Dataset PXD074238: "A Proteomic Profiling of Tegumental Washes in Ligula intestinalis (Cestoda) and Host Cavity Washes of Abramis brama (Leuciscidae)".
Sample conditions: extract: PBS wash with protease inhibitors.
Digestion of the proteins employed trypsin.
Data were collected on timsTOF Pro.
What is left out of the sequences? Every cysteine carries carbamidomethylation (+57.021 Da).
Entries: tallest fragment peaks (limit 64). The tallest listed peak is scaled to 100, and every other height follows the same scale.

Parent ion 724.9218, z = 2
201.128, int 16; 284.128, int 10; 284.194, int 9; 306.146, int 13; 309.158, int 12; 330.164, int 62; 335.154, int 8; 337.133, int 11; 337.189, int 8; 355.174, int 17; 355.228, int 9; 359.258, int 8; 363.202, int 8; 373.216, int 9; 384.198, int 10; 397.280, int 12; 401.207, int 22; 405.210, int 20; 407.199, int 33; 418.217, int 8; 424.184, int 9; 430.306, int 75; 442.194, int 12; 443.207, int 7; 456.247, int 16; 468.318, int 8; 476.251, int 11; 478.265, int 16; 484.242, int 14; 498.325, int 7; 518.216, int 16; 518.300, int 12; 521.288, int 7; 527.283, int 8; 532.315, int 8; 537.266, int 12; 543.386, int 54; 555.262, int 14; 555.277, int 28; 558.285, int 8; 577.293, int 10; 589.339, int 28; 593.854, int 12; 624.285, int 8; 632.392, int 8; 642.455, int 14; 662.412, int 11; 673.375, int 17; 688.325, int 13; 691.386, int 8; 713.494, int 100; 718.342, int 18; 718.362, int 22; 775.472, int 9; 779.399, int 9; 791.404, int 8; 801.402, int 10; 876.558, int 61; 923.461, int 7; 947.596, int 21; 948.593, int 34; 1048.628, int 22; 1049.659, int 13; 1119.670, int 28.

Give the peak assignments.
- y3 +LVK, 359.258
- y4 +A, 430.306
- y5 +L, 543.386
- y6 +V, 642.455
- y7 +A, 713.494
- y8 +Y, 876.558
- y9 +A, 947.596
- y10 +T, 1048.628
- y11 +A, 1119.670
- b3 +SIE, 330.164
- b4 +A, 401.207
- b5-H2O, 484.242
- b6-H2O, 555.277
- b7-H2O, 718.342
- int(AVL), 284.194
- int(AYA), 306.146
- int(VLAL), 397.280

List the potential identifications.
SIEATAYAVLALVK
Confidence in the match: secure, 99%

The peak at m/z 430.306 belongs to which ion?
m/z 430.306 is y4: the last 4 residues (ALVK), charge 1+.

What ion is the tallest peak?
mz=713.494; ion=y7; description=the last 7 residues (AVLALVK), charge 1+